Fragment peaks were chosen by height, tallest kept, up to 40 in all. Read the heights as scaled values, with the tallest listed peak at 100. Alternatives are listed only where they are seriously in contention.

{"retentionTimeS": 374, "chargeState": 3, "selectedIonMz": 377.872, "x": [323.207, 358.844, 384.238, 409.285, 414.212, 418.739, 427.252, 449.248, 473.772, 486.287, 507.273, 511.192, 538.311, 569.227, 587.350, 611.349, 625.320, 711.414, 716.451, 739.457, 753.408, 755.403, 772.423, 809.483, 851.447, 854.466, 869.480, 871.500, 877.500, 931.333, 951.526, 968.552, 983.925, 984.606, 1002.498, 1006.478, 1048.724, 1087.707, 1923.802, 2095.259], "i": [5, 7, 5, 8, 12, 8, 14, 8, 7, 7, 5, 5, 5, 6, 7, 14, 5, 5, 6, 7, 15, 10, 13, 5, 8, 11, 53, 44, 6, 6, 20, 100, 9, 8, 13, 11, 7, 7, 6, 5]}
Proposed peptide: YVVYKSIPY - 0.70
Measured neutral mass: 1130.594 Da
Labelled peaks:
- y_7, 869.480
- y_8 +V, 968.552
- b_7²⁺, 427.252
- y_6-NH3, 753.408
- y_7-H2O, 851.447
- y_8-NH3, 951.526
- b_4-H2O, 507.273
- b_7-NH3²⁺, 418.739

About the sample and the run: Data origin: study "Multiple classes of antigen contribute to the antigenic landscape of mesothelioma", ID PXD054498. The biological source of the sample is Homo sapiens. Recorded for this sample: material: pleural effusion cells; clinical group: epithelioid malignant pleural mesothelioma; extract: HLA class I peptides (W6/32 immunoprecipitation). The peptides were not produced by a protease digestion step. Acquisition was done on Bruker Daltonics timsTOF series.